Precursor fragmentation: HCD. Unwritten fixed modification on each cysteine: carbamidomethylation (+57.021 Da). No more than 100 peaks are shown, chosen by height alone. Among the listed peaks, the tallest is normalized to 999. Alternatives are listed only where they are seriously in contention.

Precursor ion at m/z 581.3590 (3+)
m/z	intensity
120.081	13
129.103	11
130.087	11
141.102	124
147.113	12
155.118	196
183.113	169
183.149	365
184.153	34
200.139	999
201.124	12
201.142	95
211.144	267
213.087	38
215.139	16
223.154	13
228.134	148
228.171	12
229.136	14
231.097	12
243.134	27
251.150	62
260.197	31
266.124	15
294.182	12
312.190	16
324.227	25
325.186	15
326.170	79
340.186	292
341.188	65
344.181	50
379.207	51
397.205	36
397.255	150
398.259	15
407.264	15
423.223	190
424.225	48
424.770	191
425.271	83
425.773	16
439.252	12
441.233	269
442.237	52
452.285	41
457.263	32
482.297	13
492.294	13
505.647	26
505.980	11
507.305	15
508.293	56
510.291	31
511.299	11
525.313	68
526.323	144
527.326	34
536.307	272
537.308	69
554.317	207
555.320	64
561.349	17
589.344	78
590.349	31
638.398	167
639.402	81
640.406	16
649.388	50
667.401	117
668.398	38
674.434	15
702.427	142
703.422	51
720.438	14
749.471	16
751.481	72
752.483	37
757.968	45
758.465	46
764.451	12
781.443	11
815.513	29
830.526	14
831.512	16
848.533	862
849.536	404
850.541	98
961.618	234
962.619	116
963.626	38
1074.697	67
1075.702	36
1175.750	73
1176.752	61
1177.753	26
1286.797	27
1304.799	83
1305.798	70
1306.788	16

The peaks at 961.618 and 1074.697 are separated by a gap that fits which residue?
Subtraction gives 113.079, which matches the residue mass of leucine or isoleucine (L/I) (113.084).

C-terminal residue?
The residue is lysine (K).

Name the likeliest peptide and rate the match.
NIPLETIIPILQHLK
Probability correct: 99%
Close rivals: none

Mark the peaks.
y1 147.113; y2 260.197; y3 397.255; y4 525.313; y5 638.398; y6 751.481; y7 848.533; y7²⁺ 424.770; y8 961.618; y9 1074.697; y10 1175.750; y11 1304.799; y13²⁺ 757.968; y13³⁺ 505.647; b2 228.134; b3 325.186; b7 781.443; y1-H2O 129.103; y1-NH3 130.087; y4-H2O 507.305; y7-NH3 831.512; a2 200.139; internal IP-CO 183.149; internal IP 211.144; internal ET-H2O 213.087; internal TI 215.139; internal HL-CO 223.154; internal ET 231.097; internal LE 243.134; internal HL 251.150; internal QH 266.124; internal IPL 324.227; internal LET-H2O 326.170; internal PLE 340.186; internal LET 344.181; internal LQH 379.207; internal PLET 441.233; internal PILQ 452.285; internal LETI 457.263; internal ILQH 492.294; internal PLETI 554.317; internal PILQH 589.344; internal PLETII 667.401; internal PILQHL 702.427; internal IP-CO iso1 184.153; a2 iso1 201.142; b2 iso1 229.136; internal PLE iso1 341.188; y3 iso1 398.259; y7²⁺ iso1 425.271; y7²⁺ iso2 425.773; internal PLET iso1 442.237; y13³⁺ iso1 505.980; internal PLETI iso1 555.320; internal PILQH iso1 590.349; y5 iso1 639.402; y5 iso2 640.406; y6 iso1 752.483; y13²⁺ iso1 758.465; y7 iso1 849.536; y7 iso2 850.541; y8 iso1 962.619; y8 iso2 963.626; y9 iso1 1075.702; y10 iso1 1176.752; y10 iso2 1177.753; y11 iso1 1305.798